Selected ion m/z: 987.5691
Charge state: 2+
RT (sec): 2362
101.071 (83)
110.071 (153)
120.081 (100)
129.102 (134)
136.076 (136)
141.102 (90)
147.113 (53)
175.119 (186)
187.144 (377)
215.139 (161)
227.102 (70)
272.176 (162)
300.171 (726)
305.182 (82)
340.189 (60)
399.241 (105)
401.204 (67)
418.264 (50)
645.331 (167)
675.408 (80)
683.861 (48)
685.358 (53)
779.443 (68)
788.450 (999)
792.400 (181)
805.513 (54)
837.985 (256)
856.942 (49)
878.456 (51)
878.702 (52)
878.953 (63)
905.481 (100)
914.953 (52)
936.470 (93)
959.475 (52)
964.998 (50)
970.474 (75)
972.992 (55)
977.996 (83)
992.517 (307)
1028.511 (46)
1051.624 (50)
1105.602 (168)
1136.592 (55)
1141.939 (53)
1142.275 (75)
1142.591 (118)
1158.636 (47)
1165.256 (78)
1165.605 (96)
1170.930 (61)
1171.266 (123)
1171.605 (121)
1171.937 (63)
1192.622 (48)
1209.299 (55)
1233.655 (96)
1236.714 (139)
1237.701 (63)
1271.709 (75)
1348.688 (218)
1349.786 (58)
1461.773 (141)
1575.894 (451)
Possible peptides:
#1 IWVPELGQFVKMKISAK [99%]
Modifications: none
Molecular formula: C94H152N22O22S
Monoisotopic mass: 1973.1172 Da
Mass error: +3.3 ppm
Matched intensity: 46%
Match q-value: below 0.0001
Source protein: Large ribosomal subunit protein bL28 (rpmB, B2URC9)
Position in protein: 51-67
Species: Akkermansia muciniphila
Precursor neutral mass: 1973.124 Da
Peak labels:
immonium Q 101.071
immonium F 120.081
y(1)-H2O 129.102
y(1) 147.113
internal-PE 227.102
a(2) 272.176
b(2) 300.171
y(3) 305.182
internal-PEL 340.189
b(3) 399.241
y(4) 418.264
y(12)++ 675.408
y(14)-H2O++ 779.443
y(14)++ 788.450
y(15)++ 837.985
b(8)-H2O 905.481
y(9) 1051.624
y(11) 1236.714
y(12) 1349.786
y(14) 1575.894
Probably co-isolated: GAVGTQLDQLSLFGQDAVR, charge 2, m/z 988.01; its peaks: y(1) 175.119, y(6) 645.331, y(7) 792.400, y(9) 992.517, y(10) 1105.602, y(11) 1233.655, y(12) 1348.688, y(13) 1461.773

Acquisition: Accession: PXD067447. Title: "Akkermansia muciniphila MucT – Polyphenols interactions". Sample: Akkermansia muciniphila ATCC BAA-835. Sample conditions: strain: MucT (ATCC BAA-835); material: cells; medium: basal medium; treatment: vehicle control; time: 21 h. Enzymatic digestion was performed using trypsin. Peptides were fragmented with HCD and the spectra were recorded on Orbitrap Exploris 480.